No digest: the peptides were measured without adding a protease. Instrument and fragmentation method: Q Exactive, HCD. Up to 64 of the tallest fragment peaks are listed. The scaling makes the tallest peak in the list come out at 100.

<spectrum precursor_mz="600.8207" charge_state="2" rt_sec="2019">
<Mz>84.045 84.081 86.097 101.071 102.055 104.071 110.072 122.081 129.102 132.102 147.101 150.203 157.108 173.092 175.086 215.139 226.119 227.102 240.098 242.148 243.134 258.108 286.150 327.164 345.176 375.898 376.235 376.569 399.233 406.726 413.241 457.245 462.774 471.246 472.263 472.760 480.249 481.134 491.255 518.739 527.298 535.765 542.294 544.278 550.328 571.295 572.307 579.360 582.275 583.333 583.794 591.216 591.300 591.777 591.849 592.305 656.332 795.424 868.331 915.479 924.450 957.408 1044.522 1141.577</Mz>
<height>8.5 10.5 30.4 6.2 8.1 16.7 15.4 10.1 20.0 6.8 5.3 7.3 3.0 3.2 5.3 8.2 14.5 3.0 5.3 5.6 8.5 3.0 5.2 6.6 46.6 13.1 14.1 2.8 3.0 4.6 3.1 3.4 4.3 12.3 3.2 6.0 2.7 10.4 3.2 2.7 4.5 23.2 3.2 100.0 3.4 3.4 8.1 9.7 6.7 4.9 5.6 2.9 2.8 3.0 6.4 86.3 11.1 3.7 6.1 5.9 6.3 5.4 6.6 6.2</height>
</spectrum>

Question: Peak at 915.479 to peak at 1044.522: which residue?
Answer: Taking the difference yields 129.043, in agreement with glutamate (E), residue mass 129.043.

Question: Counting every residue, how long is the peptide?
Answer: 9 amino acid residues.

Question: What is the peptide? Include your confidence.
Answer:
#1 RELQEREQL (99%)

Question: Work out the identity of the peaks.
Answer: precursor-17^2 = 592.31 | imm L/I = 86.10 | b7^2 = 471.25 | b5 = 656.33 | imm E-18 = 84.05 | y2-17 = 243.13 | imm E = 102.06 | y1 = 132.10 | y8 = 1044.52 | b7-17 = 924.45 | imm Q = 101.07 | y7 = 915.48 | y2-18 = 242.15 | b2 = 286.15 | b6^2 = 406.73 | b4 = 527.30 | b6-17 = 795.42 | b3 = 399.23

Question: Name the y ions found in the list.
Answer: y1, y7 and y8.